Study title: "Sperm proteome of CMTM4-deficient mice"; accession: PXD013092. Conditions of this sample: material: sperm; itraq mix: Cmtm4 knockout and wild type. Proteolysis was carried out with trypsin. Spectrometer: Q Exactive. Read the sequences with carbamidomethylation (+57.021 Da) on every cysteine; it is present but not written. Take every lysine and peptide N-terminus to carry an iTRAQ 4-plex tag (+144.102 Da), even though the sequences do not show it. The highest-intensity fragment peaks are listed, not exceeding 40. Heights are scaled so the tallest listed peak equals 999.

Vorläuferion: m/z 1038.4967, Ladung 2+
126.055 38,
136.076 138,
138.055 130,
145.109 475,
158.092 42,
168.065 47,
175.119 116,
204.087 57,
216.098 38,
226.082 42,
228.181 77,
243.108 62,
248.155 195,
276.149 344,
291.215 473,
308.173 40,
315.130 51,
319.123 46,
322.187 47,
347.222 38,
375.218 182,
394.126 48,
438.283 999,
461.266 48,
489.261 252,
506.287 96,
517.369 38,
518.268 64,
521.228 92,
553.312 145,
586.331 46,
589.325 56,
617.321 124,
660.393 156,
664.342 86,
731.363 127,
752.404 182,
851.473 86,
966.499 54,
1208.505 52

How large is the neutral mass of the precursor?
2074.979 Da, calculated as (m/z − 1.00728) × 2.

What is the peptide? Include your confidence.
MVNQNTYDDVAQDFK
Match confidence: firm, 99%

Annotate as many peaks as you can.
y1+ +K 291.215; y2+ +F 438.283; y3+ +D 553.312; y5+ +AQ 752.404; y6+ +V 851.473; y7+ +D 966.499; b1+ +M 276.149; b2+ +V 375.218; b3+ +N 489.261; b4+ +Q 617.321; b5+ +N 731.363; y4-NH3+ 664.342; b9-NH3+ 1208.505; a1+ 248.155; a2+ 347.222; a3+ 461.266; a4+ 589.325; internal NT 216.098; internal NQ 243.108; internal AQD 315.130; internal YDD 394.126; imm Y 136.076; whole tag 145.109

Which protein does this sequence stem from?
Dynein axonemal intermediate chain 1 (Dnai1, Q8C0M8), residues 290 to 304.